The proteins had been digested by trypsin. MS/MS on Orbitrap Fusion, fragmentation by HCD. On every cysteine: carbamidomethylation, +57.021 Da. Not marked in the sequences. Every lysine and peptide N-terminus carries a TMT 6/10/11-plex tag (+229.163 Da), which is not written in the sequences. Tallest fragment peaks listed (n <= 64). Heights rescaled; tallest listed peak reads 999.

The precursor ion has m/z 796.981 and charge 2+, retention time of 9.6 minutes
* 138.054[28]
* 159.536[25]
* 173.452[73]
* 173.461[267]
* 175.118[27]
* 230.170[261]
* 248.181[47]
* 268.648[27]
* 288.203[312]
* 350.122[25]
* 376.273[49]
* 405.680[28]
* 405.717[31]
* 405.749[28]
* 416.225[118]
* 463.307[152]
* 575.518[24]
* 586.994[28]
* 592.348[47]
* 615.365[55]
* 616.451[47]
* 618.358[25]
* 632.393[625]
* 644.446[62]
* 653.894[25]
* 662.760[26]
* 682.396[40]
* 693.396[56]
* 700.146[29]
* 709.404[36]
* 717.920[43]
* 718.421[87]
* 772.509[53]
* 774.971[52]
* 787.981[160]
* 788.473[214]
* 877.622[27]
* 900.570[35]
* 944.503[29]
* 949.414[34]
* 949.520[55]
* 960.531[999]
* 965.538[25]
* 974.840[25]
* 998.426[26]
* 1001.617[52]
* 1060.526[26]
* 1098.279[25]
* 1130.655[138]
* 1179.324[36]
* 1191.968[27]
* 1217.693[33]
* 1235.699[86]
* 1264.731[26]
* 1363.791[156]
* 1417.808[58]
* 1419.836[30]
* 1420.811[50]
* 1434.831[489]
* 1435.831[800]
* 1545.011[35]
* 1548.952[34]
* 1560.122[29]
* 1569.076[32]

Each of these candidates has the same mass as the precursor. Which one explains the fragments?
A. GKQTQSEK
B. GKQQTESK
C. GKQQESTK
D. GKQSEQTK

Chosen: B (GKQQTESK).

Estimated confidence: 99%
Explained peaks: 376.273 = y1+ | 463.307 = y2+ | 592.348 = y3+ | 693.396 = y4+ | 949.520 = y6+ | 653.894 = y7++ | 644.446 = b2+ | 772.509 = b3+ | 900.570 = b4+ | 1001.617 = b5+ | 1130.655 = b6+ | 1217.693 = b7+ | 616.451 = a2+ | 787.981 = p-H2O++ | 788.473 = p-NH3++ | 230.170 = intact tag